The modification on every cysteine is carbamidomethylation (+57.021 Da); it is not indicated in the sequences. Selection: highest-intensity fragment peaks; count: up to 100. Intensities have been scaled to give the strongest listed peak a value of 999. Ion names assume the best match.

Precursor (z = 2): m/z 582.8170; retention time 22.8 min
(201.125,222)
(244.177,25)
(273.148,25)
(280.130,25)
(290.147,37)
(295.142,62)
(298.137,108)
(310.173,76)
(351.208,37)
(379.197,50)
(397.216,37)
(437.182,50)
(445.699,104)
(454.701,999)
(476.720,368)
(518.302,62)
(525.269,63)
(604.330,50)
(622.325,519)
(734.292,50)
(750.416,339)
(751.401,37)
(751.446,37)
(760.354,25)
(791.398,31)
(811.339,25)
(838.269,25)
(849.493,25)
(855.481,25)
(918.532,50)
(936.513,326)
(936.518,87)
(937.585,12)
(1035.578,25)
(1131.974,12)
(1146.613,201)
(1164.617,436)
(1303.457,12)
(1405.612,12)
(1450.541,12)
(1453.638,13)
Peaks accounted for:
622.325,y5
750.416,y6
936.513,y8
201.125,a2
298.137,b3-H2O
310.173,y2
525.269,y4
518.302,y9(2+)
849.493,y7
1035.578,y9
Peptide call: EVSVKPSQYK (confident)
Modifications: none | Molecular formula: C52H85N13O17 | Precursor mass error: +0.7 ppm | Share of listed intensity explained: 37% | Residues whose order the peaks leave open: S7-Q8, Y9-K10

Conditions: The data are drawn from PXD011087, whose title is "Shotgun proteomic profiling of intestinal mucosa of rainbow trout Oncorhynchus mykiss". The sample originates from Oncorhynchus mykiss. Recorded for this sample: material: posterior intestinal mucosa; treatment: Yersinia ruckeri biotype 2 (A7959-11) bath exposure; time: 3 days post exposure; extract: FASP tryptic digest. Proteolysis: trypsin. The instrument used was TripleTOF 5600.